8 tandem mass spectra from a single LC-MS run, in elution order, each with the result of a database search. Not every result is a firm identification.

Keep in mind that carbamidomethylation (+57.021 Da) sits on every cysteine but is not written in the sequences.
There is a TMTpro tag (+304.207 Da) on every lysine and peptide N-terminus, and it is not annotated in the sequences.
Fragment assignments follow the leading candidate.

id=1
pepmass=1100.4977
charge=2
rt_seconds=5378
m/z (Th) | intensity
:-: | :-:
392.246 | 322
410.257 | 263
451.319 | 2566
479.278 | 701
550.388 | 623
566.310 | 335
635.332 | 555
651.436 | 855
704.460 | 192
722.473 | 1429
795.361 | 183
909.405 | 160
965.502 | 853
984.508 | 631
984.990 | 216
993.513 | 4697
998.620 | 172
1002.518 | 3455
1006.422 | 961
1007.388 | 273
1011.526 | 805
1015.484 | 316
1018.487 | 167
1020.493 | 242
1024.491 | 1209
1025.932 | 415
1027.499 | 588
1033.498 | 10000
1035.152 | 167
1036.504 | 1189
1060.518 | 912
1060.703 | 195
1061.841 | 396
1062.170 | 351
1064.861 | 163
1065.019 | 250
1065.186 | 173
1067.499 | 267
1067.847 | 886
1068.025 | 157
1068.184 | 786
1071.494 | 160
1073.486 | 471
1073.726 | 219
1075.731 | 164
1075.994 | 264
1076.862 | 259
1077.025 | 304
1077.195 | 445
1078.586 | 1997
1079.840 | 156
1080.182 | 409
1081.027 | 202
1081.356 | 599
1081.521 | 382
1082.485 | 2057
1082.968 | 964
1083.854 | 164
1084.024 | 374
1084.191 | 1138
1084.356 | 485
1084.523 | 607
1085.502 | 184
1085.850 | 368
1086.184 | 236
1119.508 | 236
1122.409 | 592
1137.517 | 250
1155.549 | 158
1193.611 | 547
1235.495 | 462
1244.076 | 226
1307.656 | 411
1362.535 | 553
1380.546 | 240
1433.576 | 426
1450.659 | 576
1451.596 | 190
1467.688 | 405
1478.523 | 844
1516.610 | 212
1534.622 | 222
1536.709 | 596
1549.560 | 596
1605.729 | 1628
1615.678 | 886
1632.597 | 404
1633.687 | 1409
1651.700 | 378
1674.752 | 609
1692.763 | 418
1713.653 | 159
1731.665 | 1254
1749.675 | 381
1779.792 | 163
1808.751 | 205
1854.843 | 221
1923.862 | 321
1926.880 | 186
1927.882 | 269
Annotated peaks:
451.319 y1 +K
550.388 y2 +V
651.436 y3 +T
722.473 y4 +A
965.502 y5 +Y(ph)
1078.586 y6 +L
1193.611 y7 +D
1307.656 y8 +N
1467.688 y9 +C
1808.751 y12 +SSS(ph)
392.246 b1 +S
479.278 b2 +S
566.310 b3 +S
1007.388 b6 +S(ph)CN
1122.409 b7 +D
1235.495 b8 +L
1478.523 b9 +Y(ph)
1549.560 b10 +A
1749.675 b12 +TV
704.460 y4-H2O
1450.659 y9-NH3
1536.709 y10-H3PO4
635.332 b4-H3PO4
795.361 b5-H3PO4
909.405 b6-H3PO4
1137.517 b8-H3PO4
1380.546 b9-H3PO4
1632.597 b11-H2O
1651.700 b12-H3PO4
1731.665 b12-H2O
Top hit: SSSS(ph)CNDLY(ph)ATVK (0.98)
Molecular formula: C74[13C]14H146N18[15N]4O36P2S
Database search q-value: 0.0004
Protein's organism: Mus musculus
Residues the ladder does not order: none

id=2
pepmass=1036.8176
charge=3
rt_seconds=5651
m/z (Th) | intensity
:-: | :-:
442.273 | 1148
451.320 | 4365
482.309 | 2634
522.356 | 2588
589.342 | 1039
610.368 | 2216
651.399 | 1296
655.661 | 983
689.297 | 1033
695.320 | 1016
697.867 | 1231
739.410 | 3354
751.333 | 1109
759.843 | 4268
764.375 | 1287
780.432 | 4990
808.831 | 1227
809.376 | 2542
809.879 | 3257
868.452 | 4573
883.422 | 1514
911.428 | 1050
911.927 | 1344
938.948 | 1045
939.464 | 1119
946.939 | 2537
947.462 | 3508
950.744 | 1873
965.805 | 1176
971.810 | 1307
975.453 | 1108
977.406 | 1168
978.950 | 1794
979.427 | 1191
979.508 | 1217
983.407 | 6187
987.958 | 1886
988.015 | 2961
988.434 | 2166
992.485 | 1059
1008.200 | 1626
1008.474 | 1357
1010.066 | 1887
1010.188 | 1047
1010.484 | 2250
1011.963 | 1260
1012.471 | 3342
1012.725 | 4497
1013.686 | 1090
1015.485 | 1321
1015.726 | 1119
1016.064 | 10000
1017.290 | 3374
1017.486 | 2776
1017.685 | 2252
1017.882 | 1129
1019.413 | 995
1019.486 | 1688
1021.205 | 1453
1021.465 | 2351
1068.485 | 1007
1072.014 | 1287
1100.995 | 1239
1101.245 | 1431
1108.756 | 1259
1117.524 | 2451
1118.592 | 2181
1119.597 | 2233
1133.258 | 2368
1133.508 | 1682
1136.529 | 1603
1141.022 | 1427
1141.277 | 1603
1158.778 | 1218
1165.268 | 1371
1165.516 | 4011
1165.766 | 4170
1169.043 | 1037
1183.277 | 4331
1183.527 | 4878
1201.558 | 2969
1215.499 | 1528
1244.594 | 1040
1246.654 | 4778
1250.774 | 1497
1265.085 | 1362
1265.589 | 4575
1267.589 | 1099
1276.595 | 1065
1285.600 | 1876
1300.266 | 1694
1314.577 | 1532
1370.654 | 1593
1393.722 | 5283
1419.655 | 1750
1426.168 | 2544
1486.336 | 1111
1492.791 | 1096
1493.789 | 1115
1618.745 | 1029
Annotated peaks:
482.309 y4
610.368 y5 +Q
739.410 y6 +E
868.452 y7 +E
1118.592 y9 +LH
1246.654 y11 +GA
1393.722 y12 +F
1492.791 y13 +V
442.273 b1 +H
589.342 b2 +F
1215.499 b7
808.831 b11++
1117.524 b7-H3PO4
695.320 b10-H3PO4++
759.843 b11-H3PO4++
809.376 b12-H3PO4++
911.428 b14-H3PO4++
946.939 b15-H3PO4++
1072.014 b17-H3PO4++
1136.529 b18-H3PO4++
1265.085 b20-H3PO4++
809.879 b12-H3PO4++ isotope
911.927 b14-H3PO4++ isotope
1119.597 y9 isotope
1493.789 y13 isotope
Top hit: HFS(ph)QSEDTGNEVFGALHEEQPLPR (0.65); or HFSQS(ph)EDTGNEVFGALHEEQPLPR (0.35)
Protein's organism: Mus musculus

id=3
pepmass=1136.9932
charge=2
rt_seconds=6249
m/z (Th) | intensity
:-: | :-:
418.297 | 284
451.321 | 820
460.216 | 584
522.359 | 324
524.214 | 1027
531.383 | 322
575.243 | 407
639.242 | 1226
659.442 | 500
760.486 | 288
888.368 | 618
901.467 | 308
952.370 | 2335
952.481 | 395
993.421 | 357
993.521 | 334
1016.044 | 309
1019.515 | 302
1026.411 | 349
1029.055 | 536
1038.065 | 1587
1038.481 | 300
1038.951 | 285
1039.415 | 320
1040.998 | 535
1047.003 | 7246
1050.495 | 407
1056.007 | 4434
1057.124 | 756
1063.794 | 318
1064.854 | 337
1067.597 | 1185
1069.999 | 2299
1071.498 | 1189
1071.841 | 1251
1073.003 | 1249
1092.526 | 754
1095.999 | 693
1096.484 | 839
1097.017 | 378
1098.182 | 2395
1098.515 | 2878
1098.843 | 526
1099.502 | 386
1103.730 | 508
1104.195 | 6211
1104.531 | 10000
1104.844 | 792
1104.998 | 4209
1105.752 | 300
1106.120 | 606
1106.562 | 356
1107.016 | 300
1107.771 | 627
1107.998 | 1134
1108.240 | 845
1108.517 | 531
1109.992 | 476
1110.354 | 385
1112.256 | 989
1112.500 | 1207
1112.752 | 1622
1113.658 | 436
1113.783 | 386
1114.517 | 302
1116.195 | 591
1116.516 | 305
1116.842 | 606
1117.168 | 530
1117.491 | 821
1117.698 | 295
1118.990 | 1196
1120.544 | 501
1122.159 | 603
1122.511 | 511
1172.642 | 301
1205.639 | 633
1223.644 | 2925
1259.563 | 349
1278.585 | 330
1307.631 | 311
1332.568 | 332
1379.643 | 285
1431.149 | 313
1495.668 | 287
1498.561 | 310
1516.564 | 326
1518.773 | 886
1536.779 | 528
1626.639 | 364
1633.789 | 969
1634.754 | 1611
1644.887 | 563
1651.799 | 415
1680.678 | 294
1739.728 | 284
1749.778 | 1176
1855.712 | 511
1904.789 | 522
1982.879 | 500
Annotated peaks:
524.214 y4
639.242 y5 +D
952.370 y8 +PTD
418.297 b1 +L
531.383 b2 +L
659.442 b3 +Q
760.486 b4 +T
1067.597 b6 +CF
1634.754 b11
1749.778 b12 +D
460.216 y4-CH4SO
575.243 y5-CH4SO
888.368 y8-CH4SO
1516.564 y13-H3PO4
1223.644 b8-H3PO4
1536.779 b11-H3PO4
1651.799 b12-H3PO4
1104.998 parent-CH4SO++
Top hit: LLQTCFSS(ph)PTDDSM(ox)DR (0.55); or LLQTCFS(ph)SPTDDSM(ox)DR (0.45)
Protein's organism: Mus musculus

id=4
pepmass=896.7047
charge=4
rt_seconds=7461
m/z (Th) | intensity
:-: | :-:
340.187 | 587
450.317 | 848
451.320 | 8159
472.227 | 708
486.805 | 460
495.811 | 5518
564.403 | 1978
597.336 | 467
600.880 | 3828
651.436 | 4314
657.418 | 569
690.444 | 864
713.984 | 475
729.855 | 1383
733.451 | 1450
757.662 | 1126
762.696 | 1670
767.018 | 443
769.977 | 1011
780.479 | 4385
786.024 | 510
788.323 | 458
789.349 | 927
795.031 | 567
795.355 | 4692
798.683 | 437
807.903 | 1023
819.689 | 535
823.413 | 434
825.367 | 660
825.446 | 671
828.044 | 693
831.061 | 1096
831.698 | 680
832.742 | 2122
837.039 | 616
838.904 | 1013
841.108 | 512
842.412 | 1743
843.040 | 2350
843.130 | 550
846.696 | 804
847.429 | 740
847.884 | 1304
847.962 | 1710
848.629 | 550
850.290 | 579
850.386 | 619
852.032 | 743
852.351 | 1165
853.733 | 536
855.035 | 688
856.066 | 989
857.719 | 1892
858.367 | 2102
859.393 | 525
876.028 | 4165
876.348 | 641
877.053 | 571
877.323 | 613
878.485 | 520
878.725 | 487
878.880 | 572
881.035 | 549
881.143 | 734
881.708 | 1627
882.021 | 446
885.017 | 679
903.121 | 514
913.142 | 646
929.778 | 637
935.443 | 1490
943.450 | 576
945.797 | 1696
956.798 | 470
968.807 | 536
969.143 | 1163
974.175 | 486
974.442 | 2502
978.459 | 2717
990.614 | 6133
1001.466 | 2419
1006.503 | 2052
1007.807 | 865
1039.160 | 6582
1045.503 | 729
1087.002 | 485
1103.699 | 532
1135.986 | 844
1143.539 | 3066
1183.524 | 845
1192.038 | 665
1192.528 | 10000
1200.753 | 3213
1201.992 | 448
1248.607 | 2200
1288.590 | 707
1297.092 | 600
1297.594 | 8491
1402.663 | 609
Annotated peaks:
451.320 y1 +K
564.403 y2 +I
651.436 y3 +S
780.479 y4 +E
990.614 y6 +PI
495.811 y6++
1103.699 y7 +L
1200.753 y8 +P
600.880 y8++
657.418 y9++ +L
769.977 y11++ +PQ
943.450 b5
472.227 b5++
729.855 b10++
807.903 b11++ +R
1135.986 b16++
757.662 b16+++
1192.528 b17++ +L
795.355 b17+++
1297.594 b19++ +PL
1402.663 b21++ +PI
935.443 b21+++
978.459 b22+++ +E
486.805 y6-H2O++
842.412 b12-H3PO4++
974.442 b14-H3PO4++
1087.002 b16-H3PO4++
1183.524 b17-H2O++
1248.607 b19-H3PO4++
1288.590 b19-H2O++
340.187 int PIE
Top hit: EEHQDISSLDRS(ph)PS(ph)PQLPLPIESIK (0.90)
Molecular formula: C138[13C]14H251N35[15N]4O55P2
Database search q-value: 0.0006
Protein's organism: Mus musculus
Residues the ladder does not order: E1-D5, I6-D10, S12-S14, P15-Q16, P20-I21

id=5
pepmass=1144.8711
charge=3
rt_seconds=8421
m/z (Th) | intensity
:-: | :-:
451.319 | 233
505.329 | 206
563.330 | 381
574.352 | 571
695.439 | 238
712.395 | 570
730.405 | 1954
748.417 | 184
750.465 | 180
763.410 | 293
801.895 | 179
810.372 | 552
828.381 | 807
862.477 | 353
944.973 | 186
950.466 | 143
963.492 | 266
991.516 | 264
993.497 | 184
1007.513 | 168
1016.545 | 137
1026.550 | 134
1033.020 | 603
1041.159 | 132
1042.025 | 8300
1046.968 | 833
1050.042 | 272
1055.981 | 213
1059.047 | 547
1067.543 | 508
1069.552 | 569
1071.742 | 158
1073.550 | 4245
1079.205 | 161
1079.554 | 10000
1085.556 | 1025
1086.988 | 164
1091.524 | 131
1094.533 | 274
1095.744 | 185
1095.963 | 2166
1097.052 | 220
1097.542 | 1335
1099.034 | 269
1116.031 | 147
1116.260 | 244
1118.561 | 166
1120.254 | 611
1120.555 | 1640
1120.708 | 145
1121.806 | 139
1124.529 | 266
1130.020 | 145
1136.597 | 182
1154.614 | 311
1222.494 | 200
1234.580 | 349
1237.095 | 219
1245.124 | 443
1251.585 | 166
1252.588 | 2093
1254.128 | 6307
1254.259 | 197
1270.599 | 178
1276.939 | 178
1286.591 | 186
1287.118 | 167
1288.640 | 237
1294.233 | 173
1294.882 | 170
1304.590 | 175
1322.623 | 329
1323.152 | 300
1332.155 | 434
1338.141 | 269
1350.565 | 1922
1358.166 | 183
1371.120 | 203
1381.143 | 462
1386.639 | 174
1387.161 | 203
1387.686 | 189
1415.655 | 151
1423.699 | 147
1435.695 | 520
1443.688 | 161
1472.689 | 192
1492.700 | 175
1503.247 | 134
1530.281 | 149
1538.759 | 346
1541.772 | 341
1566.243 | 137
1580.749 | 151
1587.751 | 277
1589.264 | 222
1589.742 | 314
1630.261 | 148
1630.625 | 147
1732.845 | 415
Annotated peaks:
563.330 y4
763.410 y6 +AE
862.477 y7 +V
991.516 y8 +E
1120.555 y9 +E
1322.623 y11 +SD
1435.695 y12 +L
1732.845 y15 +PAE
944.973 y16++ +R
993.497 y17++ +P
1042.025 y18++ +P
1254.128 y22++
1381.143 y24++ +SS(ph)
505.329 b2 +SL
1350.565 b9
1371.120 b22++
1033.020 y18-H2O++
1097.052 y19-H2O++
1097.542 y19-NH3++
1245.124 y22-H2O++
1288.640 y23-H3PO4++
1332.155 y24-H3PO4++
1415.655 y25-H3PO4++
574.352 b3-H3PO4
828.381 b5-H3PO4
1124.529 b8-H3PO4
1252.588 b9-H3PO4
801.895 b12-H3PO4++
950.466 b15-H3PO4++
1580.749 b26-H3PO4++
Top hit: SLS(ph)SS(ph)PQAQPPRPAELSDEEVAELFQR (0.90)
Molecular formula: C135[13C]7H229N37[15N]2O55P2
Protein's organism: Mus musculus
Residues the ladder does not order: S1-L2, S4-S5, P6-Q9, P13-E15, S17-D18, L24-R27

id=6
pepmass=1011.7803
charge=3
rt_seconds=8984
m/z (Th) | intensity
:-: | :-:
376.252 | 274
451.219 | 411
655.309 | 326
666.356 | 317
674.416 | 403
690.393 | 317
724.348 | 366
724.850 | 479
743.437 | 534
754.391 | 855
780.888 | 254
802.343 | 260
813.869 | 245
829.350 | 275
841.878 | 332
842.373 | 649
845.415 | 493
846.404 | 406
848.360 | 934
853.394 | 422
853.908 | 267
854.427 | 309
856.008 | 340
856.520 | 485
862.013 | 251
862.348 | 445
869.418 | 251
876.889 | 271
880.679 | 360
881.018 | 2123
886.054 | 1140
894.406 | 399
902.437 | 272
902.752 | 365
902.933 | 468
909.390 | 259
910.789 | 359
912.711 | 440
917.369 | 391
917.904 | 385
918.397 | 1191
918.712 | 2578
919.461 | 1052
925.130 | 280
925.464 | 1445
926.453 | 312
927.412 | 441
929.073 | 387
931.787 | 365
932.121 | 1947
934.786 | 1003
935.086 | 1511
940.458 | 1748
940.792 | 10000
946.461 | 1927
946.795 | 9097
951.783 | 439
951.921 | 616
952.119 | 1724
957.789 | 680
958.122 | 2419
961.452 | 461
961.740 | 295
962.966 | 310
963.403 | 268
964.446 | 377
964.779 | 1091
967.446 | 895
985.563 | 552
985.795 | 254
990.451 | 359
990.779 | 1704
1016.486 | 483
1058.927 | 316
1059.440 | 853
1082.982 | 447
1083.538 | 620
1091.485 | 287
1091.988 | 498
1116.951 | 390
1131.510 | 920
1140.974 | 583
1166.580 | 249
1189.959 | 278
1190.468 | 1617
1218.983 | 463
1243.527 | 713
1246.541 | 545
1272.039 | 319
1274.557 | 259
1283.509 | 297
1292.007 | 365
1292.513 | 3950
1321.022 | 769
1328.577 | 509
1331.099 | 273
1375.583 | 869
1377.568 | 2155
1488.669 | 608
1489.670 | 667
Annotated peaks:
754.391 y6
869.418 y7 +D
1016.486 y8 +F
1131.510 y9 +D
1246.541 y10 +D
1375.583 y11 +E
1488.669 y12 +L
841.878 y14++ +GH
376.252 b1 +A
674.416 b4 +GLQ
1083.538 b7 +S(ph)LE
894.406 b13++
951.921 b14++ +D
690.393 y6-CH4SO
1292.513 y21-NH3++
1321.022 y22-NH3++
743.437 b5-H3PO4
856.520 b6-H3PO4
985.563 b7-H3PO4
1166.580 b8-H2O
724.348 b11-H3PO4++
780.888 b12-H3PO4++
845.415 b13-H3PO4++
902.933 b14-H3PO4++
1091.485 b17-H3PO4++
990.451 parent-CH4SO+++
724.850 b11-H3PO4++ isotope
842.373 y14++ isotope
1091.988 b17-H3PO4++ isotope
1489.670 y12 isotope
Top hit: AGLQS(ph)LETS(ph)GHLEDDFDM(ox)FALTR (0.70); or AGLQS(ph)LET(ph)SGHLEDDFDM(ox)FALTR (0.30)
Protein's organism: Mus musculus

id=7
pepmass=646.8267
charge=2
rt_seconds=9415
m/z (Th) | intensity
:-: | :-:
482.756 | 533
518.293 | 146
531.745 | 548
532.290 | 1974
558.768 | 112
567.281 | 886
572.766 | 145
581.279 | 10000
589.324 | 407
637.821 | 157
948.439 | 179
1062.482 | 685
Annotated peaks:
948.439 b5
1062.482 b6 +N
567.281 b2-H2O
637.821 parent-H2O++
Top hit: S(ph)LSFENVI (0.45); or SLS(ph)FENVI (0.45)
Protein's organism: Mus musculus

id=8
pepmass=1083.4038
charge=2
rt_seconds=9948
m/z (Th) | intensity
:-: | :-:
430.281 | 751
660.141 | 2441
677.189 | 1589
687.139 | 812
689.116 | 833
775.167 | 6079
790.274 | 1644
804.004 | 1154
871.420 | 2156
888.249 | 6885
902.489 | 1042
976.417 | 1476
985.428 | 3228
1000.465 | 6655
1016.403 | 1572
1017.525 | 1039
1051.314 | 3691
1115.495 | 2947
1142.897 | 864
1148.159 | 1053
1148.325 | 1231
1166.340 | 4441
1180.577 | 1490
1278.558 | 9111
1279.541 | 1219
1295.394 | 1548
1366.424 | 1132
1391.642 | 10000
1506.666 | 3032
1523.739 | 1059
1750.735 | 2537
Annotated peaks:
660.141 y5
775.167 y6 +D
888.249 y7 +L
1051.314 y8 +Y
1166.340 y9 +D
1295.394 y10 +E
1366.424 y11 +A
871.420 b5
1000.465 b6 +E
1115.495 b7 +D
1278.558 b8 +Y
1391.642 b9 +L
1506.666 b10 +D
1750.735 b12 +DE
677.189 y6-H3PO4
790.274 y7-H3PO4
1148.325 y9-H2O
902.489 b6-H3PO4
1017.525 b7-H3PO4
1180.577 b8-H3PO4
Top hit: T(ph)LSNAEDYLDDEDS(ph)D (0.90); or TLS(ph)NAEDYLDDEDS(ph)D (0.10)
Molecular formula: C76[13C]7H127N17[15N]2O44P2
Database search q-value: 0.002
Protein's organism: Mus musculus
Residues the ladder does not order: T1-N4, D11-E12, D13-D15

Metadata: The sample derives from Mus musculus. Digestion was done with trypsin. Fragmentation: CID; instrument: Orbitrap Eclipse.